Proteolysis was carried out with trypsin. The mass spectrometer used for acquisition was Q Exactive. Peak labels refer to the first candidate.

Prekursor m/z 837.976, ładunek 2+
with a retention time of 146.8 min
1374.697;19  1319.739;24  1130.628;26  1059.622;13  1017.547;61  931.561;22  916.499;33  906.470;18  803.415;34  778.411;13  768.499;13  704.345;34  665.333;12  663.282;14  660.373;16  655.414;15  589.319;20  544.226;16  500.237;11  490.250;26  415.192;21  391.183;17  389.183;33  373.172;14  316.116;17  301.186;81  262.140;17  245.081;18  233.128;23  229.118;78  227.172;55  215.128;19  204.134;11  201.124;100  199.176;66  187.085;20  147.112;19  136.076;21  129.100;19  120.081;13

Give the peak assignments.
301.186 [y3]; 227.172 [b2]; 389.183 [internal PYQ]; 1319.739 [y11]; 931.561 [y8]; 136.076 [Y immonium]; 147.112 [y1]; 660.373 [y11^2]; 655.414 [y6]; 1059.622 [y9]; 778.411 [internal PYQYLL]; 768.499 [y7]; 665.333 [internal PYQYL]; 204.134 [y2]

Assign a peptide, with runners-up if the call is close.
ILEPYQYLLQLPGK
Conf.: 0.99
Also possible: nothing close

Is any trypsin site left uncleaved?
Count: 0.

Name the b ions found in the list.
b2.

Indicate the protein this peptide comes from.
Geranylgeranyl pyrophosphate synthase (GGPS1, A0A1D5NWX3), residues 11 to 24.